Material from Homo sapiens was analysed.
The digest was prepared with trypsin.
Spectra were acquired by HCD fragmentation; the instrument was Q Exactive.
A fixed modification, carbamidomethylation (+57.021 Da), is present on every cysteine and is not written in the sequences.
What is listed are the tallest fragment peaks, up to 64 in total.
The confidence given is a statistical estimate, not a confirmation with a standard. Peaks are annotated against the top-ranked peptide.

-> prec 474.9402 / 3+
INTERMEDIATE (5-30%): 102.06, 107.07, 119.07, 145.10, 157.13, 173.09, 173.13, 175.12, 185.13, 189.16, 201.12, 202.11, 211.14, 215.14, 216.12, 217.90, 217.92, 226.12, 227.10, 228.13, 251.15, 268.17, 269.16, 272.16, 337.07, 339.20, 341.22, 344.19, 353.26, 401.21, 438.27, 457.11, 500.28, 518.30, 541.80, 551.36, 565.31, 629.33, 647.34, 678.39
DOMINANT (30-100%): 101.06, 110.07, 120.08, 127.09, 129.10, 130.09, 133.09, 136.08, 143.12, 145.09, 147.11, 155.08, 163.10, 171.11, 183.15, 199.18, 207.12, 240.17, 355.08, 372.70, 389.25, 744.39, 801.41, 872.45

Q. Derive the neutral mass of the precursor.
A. 1421.799 Da, the result of (m/z minus 1.00728) times 3.

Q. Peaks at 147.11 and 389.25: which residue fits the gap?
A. The gap comes to 242.14. The residue that fits is lysine (K) with a diglycine remnant of ubiquitin, residue mass 242.14.

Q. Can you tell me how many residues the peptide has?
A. 13 residues long.

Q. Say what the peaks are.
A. y1 147.11 | y2 389.25 | y3 518.30 | y4 647.34 | y5 744.39 | y5 2+ 372.70 | y6 801.41 | y6 2+ 401.21 | y7 872.45 | y9 2+ 541.80 | b2 171.11 | b4 341.22 | b5 438.27 | b6 551.36 | y1-H2O 129.10 | y1-NH3 130.09 | y3-H2O 500.28 | y4-H2O 629.33 | a2 143.12 | int AGP 226.12 | int LGP 268.17 | int ALGP 339.20 | imm E 102.06

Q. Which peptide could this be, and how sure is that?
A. VALGPIAGPEEK[GG]K
Reliability: 90%

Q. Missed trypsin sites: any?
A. Missed sites: 0.

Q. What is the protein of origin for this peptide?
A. FAST kinase domain-containing protein 1, mitochondrial (FASTKD1, Q53R41), residues 311 to 323.

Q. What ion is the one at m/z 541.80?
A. m/z 541.80 is assigned as y9 2+, that is, the last 9 residues (PIAGPEEKK), charge 2+.